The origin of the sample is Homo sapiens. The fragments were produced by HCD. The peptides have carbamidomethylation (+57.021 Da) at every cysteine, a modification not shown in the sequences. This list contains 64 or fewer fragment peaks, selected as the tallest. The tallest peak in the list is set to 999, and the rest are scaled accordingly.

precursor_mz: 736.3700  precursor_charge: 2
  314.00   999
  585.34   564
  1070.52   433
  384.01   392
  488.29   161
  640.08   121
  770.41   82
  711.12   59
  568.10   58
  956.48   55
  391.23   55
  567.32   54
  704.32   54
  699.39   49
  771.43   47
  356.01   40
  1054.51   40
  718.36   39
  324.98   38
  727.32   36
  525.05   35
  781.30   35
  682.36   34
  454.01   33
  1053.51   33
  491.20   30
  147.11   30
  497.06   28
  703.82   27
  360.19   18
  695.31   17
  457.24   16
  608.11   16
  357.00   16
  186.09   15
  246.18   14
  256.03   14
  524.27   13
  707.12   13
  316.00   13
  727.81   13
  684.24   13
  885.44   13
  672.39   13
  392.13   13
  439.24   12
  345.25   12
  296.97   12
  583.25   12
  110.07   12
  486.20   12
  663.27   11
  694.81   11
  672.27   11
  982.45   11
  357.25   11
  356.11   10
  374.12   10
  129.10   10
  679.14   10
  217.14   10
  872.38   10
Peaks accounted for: {"147.11": "y1", "391.23": "y3", "488.29": "y4", "585.34": "y5", "699.39": "y6", "770.41": "y7", "885.44": "y8", "956.48": "y9", "1070.52": "y10", "129.10": "y1-H2O", "682.36": "y6-NH3", "439.24": "int. PPPF"}
Sequence: LKCNADANPPPFK (99%)
Mods: only the fixed ones
Elemental formula: C65H102N18O19S
Precursor mass error: -2.4 ppm
From protein: Nectin-3 (NECTIN3, Q9NQS3)
Neutral mass: 1470.725 Da
Order not fixed by the main ion series: L1-C3, P11-F12